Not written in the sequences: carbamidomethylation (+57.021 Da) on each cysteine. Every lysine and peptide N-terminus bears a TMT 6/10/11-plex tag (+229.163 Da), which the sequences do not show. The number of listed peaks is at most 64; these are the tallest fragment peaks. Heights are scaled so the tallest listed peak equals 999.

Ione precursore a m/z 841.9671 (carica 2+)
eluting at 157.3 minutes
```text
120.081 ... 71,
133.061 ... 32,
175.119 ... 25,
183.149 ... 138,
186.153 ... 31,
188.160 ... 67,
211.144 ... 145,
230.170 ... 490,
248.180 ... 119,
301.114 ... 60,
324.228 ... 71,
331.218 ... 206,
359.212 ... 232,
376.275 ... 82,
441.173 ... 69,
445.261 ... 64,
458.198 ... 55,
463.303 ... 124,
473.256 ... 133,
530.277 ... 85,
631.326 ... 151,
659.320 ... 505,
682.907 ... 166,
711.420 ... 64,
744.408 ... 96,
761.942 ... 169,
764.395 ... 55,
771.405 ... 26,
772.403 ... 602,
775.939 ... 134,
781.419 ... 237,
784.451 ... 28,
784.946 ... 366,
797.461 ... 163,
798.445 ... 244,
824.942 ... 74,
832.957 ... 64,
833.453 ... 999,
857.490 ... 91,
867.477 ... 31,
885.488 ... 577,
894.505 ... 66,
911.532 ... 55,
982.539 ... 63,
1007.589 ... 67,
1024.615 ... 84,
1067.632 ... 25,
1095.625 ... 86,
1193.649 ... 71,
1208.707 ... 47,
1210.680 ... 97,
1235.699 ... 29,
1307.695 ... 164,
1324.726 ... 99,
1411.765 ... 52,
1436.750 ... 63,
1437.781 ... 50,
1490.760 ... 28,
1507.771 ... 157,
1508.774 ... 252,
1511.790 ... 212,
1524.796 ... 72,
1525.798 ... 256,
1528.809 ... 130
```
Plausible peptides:
1. ENGELLPILRGEN (99%)
Error: -0.3 ppm; Bond coverage: 12 of 12; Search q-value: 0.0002; Protein match: Glutaredoxin-3 (GLRX3, O76003); Protein positions: 323-335; Observed mass: 1681.920 Da
Peak annotations:
mz,ion
133.061,y1
798.445,y7
911.532,y8
1024.615,y9
1210.680,y11
1324.726,y12
359.212,b1
473.256,b2
530.277,b3
659.320,b4
772.403,b5
885.488,b6
982.539,b7
1095.625,b8
1208.707,b9
682.907,b10++
711.420,b11++
775.939,b12++
301.114,y3-H2O
458.198,y4-NH3
781.419,y7-NH3
894.505,y8-NH3
1007.589,y9-NH3
1193.649,y11-NH3
1307.695,y12-NH3
867.477,b6-H2O
331.218,a1
445.261,a2
631.326,a4
744.408,a5
857.490,a6
1067.632,a8
832.957,prec-H2O++
833.453,prec-NH3++
183.149,int LP-CO
211.144,int LP
324.228,int LLP
230.170,intact tag

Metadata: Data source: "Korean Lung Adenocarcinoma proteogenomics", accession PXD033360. The material is from Homo sapiens. Experimental condition: material: lung tissue; clinical group: never-smoker lung adenocarcinoma without EGFR or ALK alteration; extract: tryptic peptides, high-pH reversed-phase fraction, global proteome; fraction: 10. Protease for the digest: trypsin. Which instrument and fragmentation? Q Exactive and HCD.